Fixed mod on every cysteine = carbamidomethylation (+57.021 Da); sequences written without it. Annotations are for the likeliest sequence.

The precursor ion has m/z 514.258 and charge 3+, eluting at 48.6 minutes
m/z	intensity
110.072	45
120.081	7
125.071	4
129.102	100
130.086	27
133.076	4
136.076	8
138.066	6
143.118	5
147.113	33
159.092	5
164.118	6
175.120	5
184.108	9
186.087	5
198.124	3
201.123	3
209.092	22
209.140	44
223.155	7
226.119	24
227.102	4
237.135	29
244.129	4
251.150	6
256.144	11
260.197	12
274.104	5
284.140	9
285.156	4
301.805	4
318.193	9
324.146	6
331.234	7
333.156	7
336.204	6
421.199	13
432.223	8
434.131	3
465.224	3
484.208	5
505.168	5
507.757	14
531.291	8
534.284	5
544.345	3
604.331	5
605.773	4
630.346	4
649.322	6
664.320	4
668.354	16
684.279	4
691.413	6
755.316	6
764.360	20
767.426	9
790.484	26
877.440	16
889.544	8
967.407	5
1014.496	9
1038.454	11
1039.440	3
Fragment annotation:
  147.113 y1
  260.197 y2
  331.234 y3
  604.331 y6
  764.360 y7
  877.440 y8
  1014.496 y9
  507.757 y9++
  649.322 y11++
  244.129 b2
  664.320 b5
  605.773 b10++
  129.102 y1-H2O
  130.086 y1-NH3
  226.119 b2-H2O
  227.102 b2-NH3
  274.104 internal-ASD
  421.199 internal-PWH
  434.131 internal-CASD
  534.284 internal-PWHI
  110.072 imm(H)
  159.092 imm(W)
Candidate: DKPWHICASDAIK (99%)
Modifications: only the fixed ones; Molecular formula: C68H105N19O20S; Monoisotopic mass: 1539.7504 Da; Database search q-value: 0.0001; Observed mass: 1539.752 Da; Stretches of unproven order: D1-K2, P3-W4, A8-D10
Probable co-eluting peptide: HVVFGQVIK, charge 2, m/z 513.81; its peaks: b2 237.135, b3 336.204, y5 544.345, b6 668.354, y6 691.413, y7 790.484

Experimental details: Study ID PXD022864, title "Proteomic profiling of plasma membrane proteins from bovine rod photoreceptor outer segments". Organisms in this study: Bos taurus and Mus musculus. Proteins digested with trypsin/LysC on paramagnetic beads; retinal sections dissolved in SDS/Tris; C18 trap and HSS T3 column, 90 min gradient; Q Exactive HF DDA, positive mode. Recorded for this sample: material: retina serial section; section number: 3. Proteolysis was carried out with trypsin. Instrument: Q Exactive HF (fragmentation by HCD).